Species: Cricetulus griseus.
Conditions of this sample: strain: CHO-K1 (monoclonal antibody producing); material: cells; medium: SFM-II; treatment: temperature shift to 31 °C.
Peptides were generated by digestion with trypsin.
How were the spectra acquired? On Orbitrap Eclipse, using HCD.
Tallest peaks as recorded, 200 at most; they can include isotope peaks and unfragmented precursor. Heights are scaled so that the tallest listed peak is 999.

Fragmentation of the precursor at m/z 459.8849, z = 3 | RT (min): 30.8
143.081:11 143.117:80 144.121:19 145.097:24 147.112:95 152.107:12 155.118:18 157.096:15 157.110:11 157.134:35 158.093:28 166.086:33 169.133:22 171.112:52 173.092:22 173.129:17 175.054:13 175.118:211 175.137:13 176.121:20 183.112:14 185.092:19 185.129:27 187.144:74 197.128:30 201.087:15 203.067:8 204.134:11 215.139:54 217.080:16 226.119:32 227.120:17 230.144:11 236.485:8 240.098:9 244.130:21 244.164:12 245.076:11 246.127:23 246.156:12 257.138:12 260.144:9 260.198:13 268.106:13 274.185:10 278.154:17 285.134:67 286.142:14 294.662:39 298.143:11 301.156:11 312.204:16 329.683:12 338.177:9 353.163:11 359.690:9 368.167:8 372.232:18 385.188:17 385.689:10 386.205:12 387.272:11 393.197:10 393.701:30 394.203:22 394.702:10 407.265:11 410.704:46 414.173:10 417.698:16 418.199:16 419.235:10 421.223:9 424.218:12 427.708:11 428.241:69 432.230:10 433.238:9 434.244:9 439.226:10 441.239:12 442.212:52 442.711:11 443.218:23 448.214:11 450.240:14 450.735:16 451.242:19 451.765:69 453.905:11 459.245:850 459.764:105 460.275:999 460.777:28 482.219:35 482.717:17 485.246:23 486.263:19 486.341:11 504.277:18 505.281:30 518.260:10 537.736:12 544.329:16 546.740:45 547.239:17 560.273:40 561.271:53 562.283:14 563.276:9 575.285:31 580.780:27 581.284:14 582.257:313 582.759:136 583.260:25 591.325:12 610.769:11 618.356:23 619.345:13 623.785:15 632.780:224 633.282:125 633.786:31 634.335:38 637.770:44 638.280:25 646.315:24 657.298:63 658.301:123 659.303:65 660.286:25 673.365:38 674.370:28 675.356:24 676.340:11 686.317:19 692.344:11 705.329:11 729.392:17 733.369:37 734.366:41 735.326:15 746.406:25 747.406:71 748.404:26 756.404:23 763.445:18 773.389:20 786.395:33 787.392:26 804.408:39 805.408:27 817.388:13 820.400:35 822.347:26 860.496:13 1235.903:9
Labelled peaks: 582.257 [y9(2+)], 632.780 [y10(2+)], 175.118 [y1], 582.759 [y9(2+) iso1], 633.282 [y10(2+) iso1], 187.144 [a2], 215.139 [b2], 546.740 [y8(2+)], 294.662 [y4(2+)], 482.219 [y7(2+)], 633.786 [y10(2+) iso2], 197.128 [b2-H2O], 158.093 [y1-NH3], 583.260 [y9(2+) iso2], 176.121 [y1 iso1], 686.317 [y5-NH3], 547.239 [y8(2+) iso1], 482.717 [y7(2+) iso1], 417.698 [y6(2+)], 418.199 [y6(2+) iso1], 537.736 [y8-H2O(2+)], 157.110 [y1-H2O], 230.144 [y3(2+)]
Peptide candidates:
1. LTAEEMDEQRR: 99%
Mods: none; Calculated mass: 1376.6354 Da; Error: -1.9 ppm; Bonds covered: 8 of 10; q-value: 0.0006